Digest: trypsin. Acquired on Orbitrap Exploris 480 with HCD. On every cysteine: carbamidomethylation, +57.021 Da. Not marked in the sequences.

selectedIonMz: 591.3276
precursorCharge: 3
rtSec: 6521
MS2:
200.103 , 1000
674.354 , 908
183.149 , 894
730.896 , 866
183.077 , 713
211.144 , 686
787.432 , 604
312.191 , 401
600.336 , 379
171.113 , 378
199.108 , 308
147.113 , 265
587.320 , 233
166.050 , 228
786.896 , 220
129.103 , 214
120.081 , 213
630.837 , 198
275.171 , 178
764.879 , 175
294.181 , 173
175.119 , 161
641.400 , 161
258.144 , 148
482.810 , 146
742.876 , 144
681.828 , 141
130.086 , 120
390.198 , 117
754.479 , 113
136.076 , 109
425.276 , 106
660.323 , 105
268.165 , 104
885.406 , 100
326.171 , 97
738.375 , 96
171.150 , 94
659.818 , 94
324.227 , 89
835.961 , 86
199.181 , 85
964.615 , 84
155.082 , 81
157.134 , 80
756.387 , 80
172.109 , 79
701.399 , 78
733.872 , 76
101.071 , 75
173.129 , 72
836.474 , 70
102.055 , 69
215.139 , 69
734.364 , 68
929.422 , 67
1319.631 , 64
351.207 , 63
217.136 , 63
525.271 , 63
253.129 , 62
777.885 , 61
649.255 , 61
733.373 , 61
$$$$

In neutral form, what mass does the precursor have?
1770.961 Da, calculated as (m/z − 1.00728) × 3.

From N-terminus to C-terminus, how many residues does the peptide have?
16 residues in total.

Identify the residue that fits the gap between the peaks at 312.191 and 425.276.
They sit 113.085 apart, and that matches leucine or isoleucine (L/I) (residue mass 113.084).

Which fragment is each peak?
y1 = 175.119 | y6 = 701.399 | y6++ = 351.207 | y10++ = 587.320 | y11++ = 630.837 | y12++ = 674.354 | y13++ = 730.896 | y14++ = 787.432 | y15++ = 835.961 | b2 = 199.108 | b3 = 312.191 | b4 = 425.276 | b3-H2O = 294.181 | a2 = 171.113 | PLL internal = 324.227 | E immonium = 102.055 | F immonium = 120.081

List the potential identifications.
  TPLLSSPFLDEIAGRR (high)

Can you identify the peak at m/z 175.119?
Peak m/z 175.119 -> y1: the last residue (R), charge 1+.

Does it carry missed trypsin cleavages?
1 found, after R15.

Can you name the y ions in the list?
y1, y6, y10, y11, y12, y13, y14 and y15.

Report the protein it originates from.
Threonine dehydratase catabolic (tdcB1, Q1MBZ1, Rhizobium johnstonii), residues 21 to 36 (shared; other genes: 9).